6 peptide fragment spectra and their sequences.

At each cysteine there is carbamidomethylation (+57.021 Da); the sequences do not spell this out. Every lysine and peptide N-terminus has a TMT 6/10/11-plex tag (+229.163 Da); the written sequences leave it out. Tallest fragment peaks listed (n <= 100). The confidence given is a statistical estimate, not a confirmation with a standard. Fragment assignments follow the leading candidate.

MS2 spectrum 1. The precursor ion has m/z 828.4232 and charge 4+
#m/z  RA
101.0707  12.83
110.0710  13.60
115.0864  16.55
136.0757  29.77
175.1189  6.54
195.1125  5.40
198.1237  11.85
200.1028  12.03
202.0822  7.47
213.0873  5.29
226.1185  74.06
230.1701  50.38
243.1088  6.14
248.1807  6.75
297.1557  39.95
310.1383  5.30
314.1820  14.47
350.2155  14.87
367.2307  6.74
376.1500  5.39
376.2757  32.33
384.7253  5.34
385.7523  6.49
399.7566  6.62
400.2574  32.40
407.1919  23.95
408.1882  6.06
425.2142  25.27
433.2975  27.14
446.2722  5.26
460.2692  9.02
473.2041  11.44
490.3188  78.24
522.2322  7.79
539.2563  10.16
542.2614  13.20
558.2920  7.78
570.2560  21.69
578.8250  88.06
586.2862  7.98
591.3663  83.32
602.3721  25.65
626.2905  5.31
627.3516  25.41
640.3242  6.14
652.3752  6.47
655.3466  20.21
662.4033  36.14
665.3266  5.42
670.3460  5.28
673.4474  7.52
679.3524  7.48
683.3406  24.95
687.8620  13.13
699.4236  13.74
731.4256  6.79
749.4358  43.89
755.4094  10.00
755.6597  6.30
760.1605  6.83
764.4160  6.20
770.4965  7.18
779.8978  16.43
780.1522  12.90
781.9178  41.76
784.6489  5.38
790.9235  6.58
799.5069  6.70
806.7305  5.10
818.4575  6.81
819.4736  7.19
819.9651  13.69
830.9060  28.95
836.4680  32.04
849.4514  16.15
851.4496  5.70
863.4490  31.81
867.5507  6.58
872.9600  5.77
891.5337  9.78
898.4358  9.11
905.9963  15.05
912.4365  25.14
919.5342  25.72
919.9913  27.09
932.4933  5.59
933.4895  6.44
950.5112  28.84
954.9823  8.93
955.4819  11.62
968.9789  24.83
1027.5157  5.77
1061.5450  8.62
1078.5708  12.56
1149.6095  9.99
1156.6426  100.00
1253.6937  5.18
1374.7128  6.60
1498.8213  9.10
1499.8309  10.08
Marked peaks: 376.2757 y1; 433.2975 y2; 490.3188 y3; 591.3663 y4; 662.4033 y5; 836.4680 y7; 950.5112 y8; 1078.5708 y9; 1149.6095 y10; 1374.7128 y12; 687.8620 y12++; 367.2307 b1; 652.3752 b3; 919.5342 b6; 460.2692 b6++; 830.9060 b13++; 912.4365 b14++; 968.9789 b15++; 818.4575 y7-H2O; 932.4933 y8-H2O; 933.4895 y8-NH3; 1061.5450 y9-NH3; 679.3524 y12-NH3++; 1156.6426 b9-H3PO4; 578.8250 b9-H3PO4++; 1253.6937 b10-H3PO4; 627.3516 b10-H3PO4++; 781.9178 b13-H3PO4++; 863.4490 b14-H3PO4++; 919.9913 b15-H3PO4++; 891.5337 a6; 195.1125 internal-PP; 198.1237 internal-PQ-CO; 200.1028 internal-QA; 202.0822 internal-NS; 213.0873 internal-PD; 226.1185 internal-PQ; 243.1088 internal-QN; 297.1557 internal-PQA; 310.1383 internal-PPD; 376.1500 internal-PDY; 407.1919 internal-PPPD; 425.2142 internal-PQAQ; 473.2041 internal-PPDY; 539.2563 internal-PQAQN; 570.2560 internal-PPPDY; 586.2862 internal-PPDYI; 626.2905 internal-PQAQNS; 683.3406 internal-PPPDYI; 101.0707 imm(Q); 110.0710 imm(H); 136.0757 imm(Y); 230.1701 tag ion
Proposed peptides:
* HERPAVPGT[+79.9663]PPPDYIPQAQNSSATGGK - confident, 99%

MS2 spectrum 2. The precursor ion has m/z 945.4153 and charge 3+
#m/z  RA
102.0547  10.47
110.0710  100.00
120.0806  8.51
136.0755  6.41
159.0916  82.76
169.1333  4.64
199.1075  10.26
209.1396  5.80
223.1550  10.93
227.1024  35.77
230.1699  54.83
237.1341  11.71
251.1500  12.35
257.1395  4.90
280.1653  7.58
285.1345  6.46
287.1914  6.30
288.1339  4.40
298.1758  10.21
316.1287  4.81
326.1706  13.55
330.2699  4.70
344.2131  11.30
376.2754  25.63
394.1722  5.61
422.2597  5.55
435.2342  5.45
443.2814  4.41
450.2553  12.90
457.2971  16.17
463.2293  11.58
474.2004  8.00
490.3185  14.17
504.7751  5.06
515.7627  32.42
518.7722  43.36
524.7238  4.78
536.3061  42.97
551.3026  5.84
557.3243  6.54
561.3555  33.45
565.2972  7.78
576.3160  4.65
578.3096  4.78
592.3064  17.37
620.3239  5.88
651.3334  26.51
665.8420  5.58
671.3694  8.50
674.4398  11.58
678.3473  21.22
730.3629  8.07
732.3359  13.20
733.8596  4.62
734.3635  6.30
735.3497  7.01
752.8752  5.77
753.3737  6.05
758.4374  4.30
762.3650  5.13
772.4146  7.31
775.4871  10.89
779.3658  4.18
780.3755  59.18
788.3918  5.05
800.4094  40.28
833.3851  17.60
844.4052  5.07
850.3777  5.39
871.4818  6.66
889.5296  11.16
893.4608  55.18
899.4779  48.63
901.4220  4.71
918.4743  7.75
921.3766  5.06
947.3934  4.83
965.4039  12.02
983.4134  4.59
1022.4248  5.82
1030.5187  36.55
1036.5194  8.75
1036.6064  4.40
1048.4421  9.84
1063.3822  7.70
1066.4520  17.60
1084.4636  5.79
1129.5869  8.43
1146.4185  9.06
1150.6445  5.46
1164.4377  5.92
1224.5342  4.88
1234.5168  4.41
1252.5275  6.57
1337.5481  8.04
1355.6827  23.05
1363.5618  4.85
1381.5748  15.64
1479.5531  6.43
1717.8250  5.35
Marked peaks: 376.2754 y1; 536.3061 y2; 651.3334 y3; 326.1706 y3++; 780.3755 y4; 893.4608 y5; 1030.5187 y6; 515.7627 y6++; 1129.5869 y7; 565.2972 y7++; 1355.6827 y9; 678.3473 y9++; 287.1914 b1; 450.2553 b2; 551.3026 b3; 1063.3822 b7; 1164.4377 b8; 1479.5531 b10; 762.3650 y4-H2O; 733.8596 y10-H2O++; 620.3239 b4-H3PO4; 735.3497 b5-H3PO4; 850.3777 b6-H3PO4; 965.4039 b7-H3PO4; 1066.4520 b8-H3PO4; 1146.4185 b8-H2O; 1252.5275 b9-H3PO4; 1381.5748 b10-H3PO4; 422.2597 a2; 199.1075 internal-EP-CO; 209.1396 internal-VH-CO; 223.1550 internal-HL-CO; 227.1024 internal-EP; 237.1341 internal-VH; 251.1500 internal-HL; 288.1339 internal-TW; 316.1287 internal-WE; 463.2293 internal-PEVH; 576.3160 internal-PEVHL; 102.0547 imm(E); 110.0710 imm(H); 136.0755 imm(Y); 159.0916 imm(W); 230.1699 tag ion; 734.3635 y10-H2O++ isotope
Proposed peptides:
* GYTS[+79.9663]DDDTWEPEVHLEDCK - confident, 98%

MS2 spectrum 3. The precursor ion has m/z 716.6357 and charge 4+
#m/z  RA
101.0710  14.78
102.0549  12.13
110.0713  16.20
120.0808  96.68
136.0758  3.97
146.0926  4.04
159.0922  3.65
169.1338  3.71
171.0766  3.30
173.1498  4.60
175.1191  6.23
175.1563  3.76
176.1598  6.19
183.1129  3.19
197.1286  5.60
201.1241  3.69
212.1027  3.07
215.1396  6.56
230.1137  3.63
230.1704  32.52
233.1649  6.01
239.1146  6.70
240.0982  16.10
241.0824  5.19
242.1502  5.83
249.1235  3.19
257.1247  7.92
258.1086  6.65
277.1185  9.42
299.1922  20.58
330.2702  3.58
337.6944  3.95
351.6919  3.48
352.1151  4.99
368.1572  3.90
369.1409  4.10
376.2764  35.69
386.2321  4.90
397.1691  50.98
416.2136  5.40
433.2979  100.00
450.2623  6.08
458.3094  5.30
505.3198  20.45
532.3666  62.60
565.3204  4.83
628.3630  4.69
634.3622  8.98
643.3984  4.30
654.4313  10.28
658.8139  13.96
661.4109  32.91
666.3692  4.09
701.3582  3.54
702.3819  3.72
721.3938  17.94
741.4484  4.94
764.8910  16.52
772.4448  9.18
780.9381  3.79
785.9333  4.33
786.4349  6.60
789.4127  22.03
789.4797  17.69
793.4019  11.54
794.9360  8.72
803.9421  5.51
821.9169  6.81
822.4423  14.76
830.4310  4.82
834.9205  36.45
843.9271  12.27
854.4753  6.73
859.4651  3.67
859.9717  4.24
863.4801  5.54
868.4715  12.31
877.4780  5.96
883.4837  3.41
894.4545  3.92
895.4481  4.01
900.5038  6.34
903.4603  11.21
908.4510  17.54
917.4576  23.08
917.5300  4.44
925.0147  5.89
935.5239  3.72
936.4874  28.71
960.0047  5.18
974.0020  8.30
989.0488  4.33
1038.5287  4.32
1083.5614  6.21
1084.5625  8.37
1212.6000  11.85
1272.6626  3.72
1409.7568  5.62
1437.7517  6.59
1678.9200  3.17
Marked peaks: 376.2764 y1; 433.2979 y2; 532.3666 y3; 661.4109 y4; 917.5300 y6; 397.1691 b1; 658.8139 b10++; 764.8910 b12++; 793.4019 b13++; 843.9271 b14++; 917.4576 b15++; 974.0020 b16++; 643.3984 y4-H2O; 772.4448 y5-NH3; 386.2321 y5-H2O++; 900.5038 y6-NH3; 450.2623 y6-H2O++; 666.3692 b11-H3PO4++; 794.9360 b14-H3PO4++; 834.9205 b14-H2O++; 868.4715 b15-H3PO4++; 908.4510 b15-H2O++; 925.0147 b16-H3PO4++; 989.0488 b17-H3PO4++; 230.1137 internal-QE-CO; 240.0982 internal-QE-H2O; 242.1502 internal-IQ; 249.1235 internal-TF; 257.1247 internal-QQ; 258.1086 internal-QE; 101.0710 imm(Q); 102.0549 imm(E); 120.0808 imm(F); 230.1704 tag ion
Proposed peptides:
* S[+79.9663]PPGSARPQELVGTFIQQEVGK - confident, 99%

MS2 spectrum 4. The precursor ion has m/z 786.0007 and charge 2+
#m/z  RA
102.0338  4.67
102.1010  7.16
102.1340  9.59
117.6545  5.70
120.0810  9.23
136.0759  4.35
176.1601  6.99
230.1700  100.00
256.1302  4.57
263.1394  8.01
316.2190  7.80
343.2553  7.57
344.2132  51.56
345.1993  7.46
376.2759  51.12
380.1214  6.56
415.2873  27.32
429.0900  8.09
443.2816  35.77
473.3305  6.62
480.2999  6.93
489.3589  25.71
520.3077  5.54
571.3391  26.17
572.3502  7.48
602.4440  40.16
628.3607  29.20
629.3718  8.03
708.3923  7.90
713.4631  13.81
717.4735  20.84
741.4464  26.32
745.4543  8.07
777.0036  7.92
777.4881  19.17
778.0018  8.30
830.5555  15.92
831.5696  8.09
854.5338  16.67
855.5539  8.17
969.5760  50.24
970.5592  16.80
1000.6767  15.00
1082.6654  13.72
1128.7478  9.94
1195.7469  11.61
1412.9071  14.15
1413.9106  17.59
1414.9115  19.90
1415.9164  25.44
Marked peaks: 376.2759 y1; 489.3589 y2; 602.4440 y3; 717.4735 y4; 830.5555 y5; 344.2132 b1; 443.2816 b2; 571.3391 b3; 628.3607 b4; 741.4464 b5; 854.5338 b6; 316.2190 a1; 415.2873 a2; 777.0036 p-H2O++; 777.4881 p-NH3++; 230.1700 tag ion
Proposed peptides:
* NVQGIIDILK - confident, 99%

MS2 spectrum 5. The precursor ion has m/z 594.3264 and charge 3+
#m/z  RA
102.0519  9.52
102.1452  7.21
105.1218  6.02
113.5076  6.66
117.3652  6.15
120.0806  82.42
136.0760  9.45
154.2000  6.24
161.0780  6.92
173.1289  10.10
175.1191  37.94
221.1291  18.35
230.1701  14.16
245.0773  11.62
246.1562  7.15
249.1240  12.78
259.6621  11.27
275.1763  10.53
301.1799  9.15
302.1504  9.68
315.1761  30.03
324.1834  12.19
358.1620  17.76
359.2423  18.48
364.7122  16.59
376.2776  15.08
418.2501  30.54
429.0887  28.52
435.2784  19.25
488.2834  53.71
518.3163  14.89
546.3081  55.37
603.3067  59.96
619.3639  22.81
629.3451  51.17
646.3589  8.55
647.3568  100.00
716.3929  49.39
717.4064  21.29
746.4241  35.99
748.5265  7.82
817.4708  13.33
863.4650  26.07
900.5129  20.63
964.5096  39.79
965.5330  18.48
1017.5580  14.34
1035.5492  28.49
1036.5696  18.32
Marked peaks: 175.1191 y1; 246.1562 y2; 359.2423 y3; 488.2834 y4; 603.3067 y5; 716.3929 y6; 863.4650 y7; 964.5096 y8; 1035.5492 y9; 418.2501 b2; 546.3081 b3; 647.3568 b4; 746.4241 b5; 817.4708 b6; 629.3451 b4-H2O; 518.3163 a3; 619.3639 a4; 221.1291 internal-TF-CO; 245.0773 internal-DE; 249.1240 internal-TF; 358.1620 internal-LDE; 120.0806 imm(F); 230.1701 tag ion
Proposed peptides:
* TSQTVATFLDELAR - confident, 99%

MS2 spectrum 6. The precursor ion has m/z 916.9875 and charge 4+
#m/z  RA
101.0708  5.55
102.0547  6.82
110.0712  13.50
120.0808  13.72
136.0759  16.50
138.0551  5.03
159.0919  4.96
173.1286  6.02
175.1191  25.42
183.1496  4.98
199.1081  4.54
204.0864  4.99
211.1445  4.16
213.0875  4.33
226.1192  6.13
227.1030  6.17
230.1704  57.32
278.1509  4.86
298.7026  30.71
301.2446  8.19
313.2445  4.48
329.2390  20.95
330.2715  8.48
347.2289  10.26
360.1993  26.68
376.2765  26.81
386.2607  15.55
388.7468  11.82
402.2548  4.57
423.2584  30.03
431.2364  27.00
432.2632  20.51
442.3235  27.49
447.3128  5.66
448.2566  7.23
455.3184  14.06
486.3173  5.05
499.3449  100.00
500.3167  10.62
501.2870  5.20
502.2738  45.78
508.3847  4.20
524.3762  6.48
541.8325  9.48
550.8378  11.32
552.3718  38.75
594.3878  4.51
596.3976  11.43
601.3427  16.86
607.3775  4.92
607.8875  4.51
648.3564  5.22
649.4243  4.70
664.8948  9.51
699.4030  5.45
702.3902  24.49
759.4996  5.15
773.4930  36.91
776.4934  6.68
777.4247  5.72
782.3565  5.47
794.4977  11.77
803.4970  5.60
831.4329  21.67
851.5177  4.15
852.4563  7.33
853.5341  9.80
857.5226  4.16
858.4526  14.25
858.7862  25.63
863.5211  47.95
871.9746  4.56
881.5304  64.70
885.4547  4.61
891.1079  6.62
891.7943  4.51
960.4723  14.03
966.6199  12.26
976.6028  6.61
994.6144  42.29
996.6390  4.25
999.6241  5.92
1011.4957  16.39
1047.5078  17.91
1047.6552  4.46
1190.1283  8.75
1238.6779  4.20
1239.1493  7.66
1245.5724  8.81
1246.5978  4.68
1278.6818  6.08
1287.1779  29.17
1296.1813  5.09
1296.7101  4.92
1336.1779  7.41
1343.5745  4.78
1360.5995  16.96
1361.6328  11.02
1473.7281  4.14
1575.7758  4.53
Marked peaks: 175.1191 y1; 360.1993 y3; 431.2364 y4; 502.2738 y5; 601.3427 y6; 702.3902 y7; 831.4329 y8; 960.4723 y9; 1047.5078 y10; 891.1079 y23+++; 329.2390 b1; 442.3235 b2; 499.3449 b3; 596.3976 b4; 794.4977 b6; 881.5304 b7; 994.6144 b8; 773.4930 b11++; 1245.5724 y12-H3PO4; 1360.5995 y13-H3PO4; 1011.4957 y20-H3PO4++; 1190.1283 y21-H3PO4++; 1287.1779 y23-H3PO4++; 776.4934 b6-H2O; 863.5211 b7-H2O; 976.6028 b8-H2O; 301.2446 a1; 853.5341 a7; 966.6199 a8; 183.1496 internal-IP-CO; 199.1081 internal-PT; 211.1445 internal-IP; 448.2566 internal-PPGPV; 455.3184 internal-PK; 552.3718 internal-PPK; 649.4243 internal-PPKP; 803.4970 internal-PPKPPG; 101.0708 imm(Q); 102.0547 imm(E); 230.1704 tag ion
Proposed peptides:
* VLGPPTSIPPKPPGPVTIDS[+79.9663]ESEETVAAGQR - fairly confident, 95%

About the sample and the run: The sample derives from Rattus norvegicus. The study asks how glucose stimulation changes protein phosphorylation and kinase activity over time in insulin-secreting rat beta-cells. INS-1E cells were exposed to high glucose (16.7 mM) or kept at low glucose (2.5 mM) for 5, 30 and 60 min. Samples were TMT10plex-multiplexed, so each run holds several conditions, and both phospho-enriched and non-enriched fractions were analysed. Digest: trypsin. The instrument was LTQ Orbitrap Elite.